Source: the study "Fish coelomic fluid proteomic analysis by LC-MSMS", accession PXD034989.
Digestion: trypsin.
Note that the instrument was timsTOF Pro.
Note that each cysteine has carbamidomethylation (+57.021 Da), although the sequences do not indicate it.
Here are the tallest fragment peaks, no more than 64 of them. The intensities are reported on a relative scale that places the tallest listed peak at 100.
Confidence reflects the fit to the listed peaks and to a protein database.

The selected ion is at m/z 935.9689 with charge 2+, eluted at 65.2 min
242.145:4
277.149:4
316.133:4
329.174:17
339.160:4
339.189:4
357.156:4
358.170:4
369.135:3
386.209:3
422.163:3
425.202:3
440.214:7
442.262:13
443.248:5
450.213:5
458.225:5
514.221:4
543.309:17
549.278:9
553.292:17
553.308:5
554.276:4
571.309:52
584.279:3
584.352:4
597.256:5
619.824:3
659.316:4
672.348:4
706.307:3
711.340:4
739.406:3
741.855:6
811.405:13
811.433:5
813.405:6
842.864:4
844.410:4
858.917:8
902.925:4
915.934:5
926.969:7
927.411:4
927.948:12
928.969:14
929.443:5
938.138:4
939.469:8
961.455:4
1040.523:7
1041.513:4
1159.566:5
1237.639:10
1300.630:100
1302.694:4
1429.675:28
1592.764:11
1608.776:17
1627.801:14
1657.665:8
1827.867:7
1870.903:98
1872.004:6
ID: LQSLEPYTQYVVQM(ox)R (confidence 99%)
Molecular formula: C83H131N21O26S; Theoretical neutral mass: 1869.9295 Da; Matched intensity: 44%; Backbone bonds with an ion: 7 of 14
Ion assignments: 450.213 y3, 549.278 y4, 811.405 y6, 939.469 y7, 1040.523 y8, 1300.630 y10, 1429.675 y11, 442.262 b4, 571.309 b5, 584.352 y5-CH4SO, 553.292 b5-H2O, 554.276 b5-NH3, 813.405 b7-H2O, 543.309 a5, 926.969 parent-H2O++, 458.225 internal QSLE